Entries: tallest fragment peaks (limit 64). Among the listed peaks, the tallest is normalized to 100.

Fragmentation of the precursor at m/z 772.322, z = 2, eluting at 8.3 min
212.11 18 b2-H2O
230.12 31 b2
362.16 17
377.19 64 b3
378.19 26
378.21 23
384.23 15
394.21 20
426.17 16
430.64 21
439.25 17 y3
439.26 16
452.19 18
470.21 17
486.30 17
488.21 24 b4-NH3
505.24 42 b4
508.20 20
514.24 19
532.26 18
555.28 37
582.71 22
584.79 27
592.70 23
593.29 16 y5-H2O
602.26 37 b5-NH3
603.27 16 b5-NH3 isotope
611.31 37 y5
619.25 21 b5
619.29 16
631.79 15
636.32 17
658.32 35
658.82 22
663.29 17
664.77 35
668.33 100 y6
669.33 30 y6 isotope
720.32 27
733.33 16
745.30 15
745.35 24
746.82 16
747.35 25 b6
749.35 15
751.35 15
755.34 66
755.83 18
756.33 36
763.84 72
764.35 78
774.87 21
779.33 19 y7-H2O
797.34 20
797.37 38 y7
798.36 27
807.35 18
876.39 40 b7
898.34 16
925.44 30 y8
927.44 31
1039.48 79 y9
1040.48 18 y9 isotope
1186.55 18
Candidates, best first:
1) DNFQNQEGGDYEK - probable
Calculated monoisotopic mass: 1542.6223 Da
Share of listed intensity explained: 39%
Backbone bonds with an ion: 8 of 12
Source protein: Glutathione hydrolase proenzyme (ECM38, Q05902)
Species: Saccharomyces cerevisiae
Termini: one end was not made by the enzyme
Residues whose order the peaks leave open: D1-N2, G9-D10, Y11-K13

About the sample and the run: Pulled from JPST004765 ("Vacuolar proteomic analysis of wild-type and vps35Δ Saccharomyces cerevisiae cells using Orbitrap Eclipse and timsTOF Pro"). Derived from Saccharomyces cerevisiae. The sample: strain: BY4741; material: isolated vacuoles; genotype: wild type; time: stationary phase. Digested with trypsin. Fragment masses are of low resolution, good to about 0.5 m/z.